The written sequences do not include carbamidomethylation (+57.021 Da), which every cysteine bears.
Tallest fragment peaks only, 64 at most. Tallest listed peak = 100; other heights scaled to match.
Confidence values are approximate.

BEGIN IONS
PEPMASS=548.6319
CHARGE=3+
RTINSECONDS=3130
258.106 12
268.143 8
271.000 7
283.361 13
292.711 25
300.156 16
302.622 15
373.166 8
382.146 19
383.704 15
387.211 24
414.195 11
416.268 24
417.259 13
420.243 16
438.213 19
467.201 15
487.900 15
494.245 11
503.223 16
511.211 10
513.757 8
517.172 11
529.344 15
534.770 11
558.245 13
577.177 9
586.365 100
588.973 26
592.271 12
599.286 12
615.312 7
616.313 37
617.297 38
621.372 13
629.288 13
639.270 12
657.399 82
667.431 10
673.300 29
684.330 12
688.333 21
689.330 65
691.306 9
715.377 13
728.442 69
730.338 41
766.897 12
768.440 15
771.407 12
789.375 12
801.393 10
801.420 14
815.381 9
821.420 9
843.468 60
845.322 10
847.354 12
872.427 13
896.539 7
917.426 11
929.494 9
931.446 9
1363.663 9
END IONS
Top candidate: VSPFADAIDAAGLLQR (confidence 99%)
Chemical formula: C73H118N20O23
Theoretical neutral mass: 1642.8679 Da
Error: +3.6 ppm
Matched intensity: 37%
Bond coverage: 8 of 15
Protein: Biotin synthesis protein bioC (bioC, A0A0H3C6I4)
Protein positions: 174-189
Species: Caulobacter vibrioides
Ion assignments:
- 416.27: y3 +LQR
- 529.34: y4 +L
- 586.37: y5 +G
- 657.40: y6 +A
- 728.44: y7 +A
- 843.47: y8 +D
- 617.30: b6
- 688.33: b7 +A
- 801.42: b8 +I
- 599.29: b6-H2O
- 300.16: int DAI
- 615.31: int PFADAI

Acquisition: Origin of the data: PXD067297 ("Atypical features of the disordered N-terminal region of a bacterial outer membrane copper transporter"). The sample was prepared from Caulobacter vibrioides NA1000. The sample: strain: NA1000; medium: PYE. The digestion used trypsin. Instrument = timsTOF Pro.